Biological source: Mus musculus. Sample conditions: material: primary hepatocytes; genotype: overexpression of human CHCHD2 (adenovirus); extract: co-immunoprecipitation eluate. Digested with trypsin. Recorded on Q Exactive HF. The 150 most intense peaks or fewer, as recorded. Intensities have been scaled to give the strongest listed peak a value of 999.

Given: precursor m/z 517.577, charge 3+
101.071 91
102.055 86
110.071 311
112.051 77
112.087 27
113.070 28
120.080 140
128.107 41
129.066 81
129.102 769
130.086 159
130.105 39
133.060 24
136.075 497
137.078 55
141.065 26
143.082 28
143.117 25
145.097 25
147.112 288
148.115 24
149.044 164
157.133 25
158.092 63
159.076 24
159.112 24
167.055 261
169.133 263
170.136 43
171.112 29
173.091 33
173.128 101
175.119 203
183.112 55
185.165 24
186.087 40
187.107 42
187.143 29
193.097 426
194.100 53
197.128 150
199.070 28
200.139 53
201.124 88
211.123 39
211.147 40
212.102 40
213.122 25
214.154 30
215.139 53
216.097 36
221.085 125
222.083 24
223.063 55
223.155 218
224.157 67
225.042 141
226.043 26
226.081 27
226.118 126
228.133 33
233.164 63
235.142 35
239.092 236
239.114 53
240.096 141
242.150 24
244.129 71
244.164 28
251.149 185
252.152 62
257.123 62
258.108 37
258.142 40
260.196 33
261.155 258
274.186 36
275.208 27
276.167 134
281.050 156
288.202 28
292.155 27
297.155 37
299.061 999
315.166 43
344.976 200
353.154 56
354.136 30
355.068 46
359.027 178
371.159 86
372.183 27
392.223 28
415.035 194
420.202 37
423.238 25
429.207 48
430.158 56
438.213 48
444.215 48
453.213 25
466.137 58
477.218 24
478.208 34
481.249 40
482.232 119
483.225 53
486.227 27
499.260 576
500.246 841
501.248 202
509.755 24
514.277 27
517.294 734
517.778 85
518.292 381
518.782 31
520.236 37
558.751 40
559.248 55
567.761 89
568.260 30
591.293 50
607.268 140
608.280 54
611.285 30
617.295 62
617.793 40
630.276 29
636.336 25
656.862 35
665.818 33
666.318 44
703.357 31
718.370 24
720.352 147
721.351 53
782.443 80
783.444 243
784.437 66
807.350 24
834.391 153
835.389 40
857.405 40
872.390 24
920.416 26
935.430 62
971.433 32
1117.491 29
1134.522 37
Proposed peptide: GYPVYNHTEQTNK
Est. probability: 0.99
Modified residues: none; Formula: C68H99N19O23; Calculated mass: 1549.7161 Da; Backbone bonds with an ion: 8 of 12; Measured neutral mass: 1549.709 Da; Residues whose order the peaks leave open: G1-Y2, T8-T11
Interpreted peaks:
101.071  Imm-Q
102.055  Imm-E
110.071  Imm-H
129.102  y1-H2O
130.086  y1-NH3
130.105  y1-H2O isotope
136.075  Imm-Y
137.078  Imm-Y isotope
147.112  y1
148.115  y1 isotope
173.091  y3-NH3++
193.097  a2
194.100  a2 isotope
244.129  y2-NH3
261.155  y2
353.154  int. NHT
420.202  y7-H2O++
429.207  y7++
444.215  y11+++
477.218  y8-H2O++
486.227  y8++
558.751  y9-H2O++
559.248  y9-NH3++
567.761  y9++
568.260  y9++ isotope
617.295  y10++
617.793  y10++ isotope
665.818  y11++
666.318  y11++ isotope
720.352  y6
721.351  y6 isotope
857.405  y7
1117.491  y9-NH3
1134.522  y9